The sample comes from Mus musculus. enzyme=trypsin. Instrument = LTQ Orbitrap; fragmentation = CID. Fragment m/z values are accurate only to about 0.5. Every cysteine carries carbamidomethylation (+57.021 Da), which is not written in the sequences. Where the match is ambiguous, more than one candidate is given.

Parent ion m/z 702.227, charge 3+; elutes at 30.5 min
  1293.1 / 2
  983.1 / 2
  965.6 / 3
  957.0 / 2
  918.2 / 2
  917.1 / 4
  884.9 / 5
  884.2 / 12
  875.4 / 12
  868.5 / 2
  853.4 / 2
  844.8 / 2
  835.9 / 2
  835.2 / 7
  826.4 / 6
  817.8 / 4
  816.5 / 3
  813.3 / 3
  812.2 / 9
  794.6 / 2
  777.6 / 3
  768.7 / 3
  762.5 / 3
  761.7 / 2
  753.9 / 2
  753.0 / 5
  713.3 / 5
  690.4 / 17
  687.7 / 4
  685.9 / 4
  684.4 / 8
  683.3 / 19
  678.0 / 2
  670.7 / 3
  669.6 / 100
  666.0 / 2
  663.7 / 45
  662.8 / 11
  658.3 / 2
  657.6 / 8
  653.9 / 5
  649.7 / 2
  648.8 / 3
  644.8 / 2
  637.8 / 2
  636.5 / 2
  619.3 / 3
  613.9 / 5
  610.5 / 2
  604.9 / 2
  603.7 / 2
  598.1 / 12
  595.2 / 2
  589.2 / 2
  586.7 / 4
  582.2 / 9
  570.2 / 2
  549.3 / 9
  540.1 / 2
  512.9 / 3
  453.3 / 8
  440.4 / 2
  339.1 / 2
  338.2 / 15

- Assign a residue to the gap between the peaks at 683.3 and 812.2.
  Between the peaks lies a gap of 128.9, matching glutamate (E), for which the residue mass is 129.0.

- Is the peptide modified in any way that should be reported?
  Yes, the following: phosphorylation on S4 and phosphorylation on T9.

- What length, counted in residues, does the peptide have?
  Residues: 16.

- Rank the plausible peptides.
  FHDS[Phospho]EGDDT[Phospho]EETEDYR
Match probability: 99%

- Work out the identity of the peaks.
  669.6 p-98(3+), 683.3 y5, 338.2 y2, 875.4 b14-18(2+), 884.2 b14(2+), 598.1 b5-98 or b10-98(2+), 662.8 b11-98(2+), 812.2 y6, 582.2 y4, 684.4 y5 M+1, 453.3 y3, 835.2 b14-98(2+), 713.3 b12-98(2+), 512.9 y8-98(2+), 777.6 b13-98(2+), 619.3 y9(2+), 813.3 y6 M+1, 762.5 b12(2+), 983.1 b8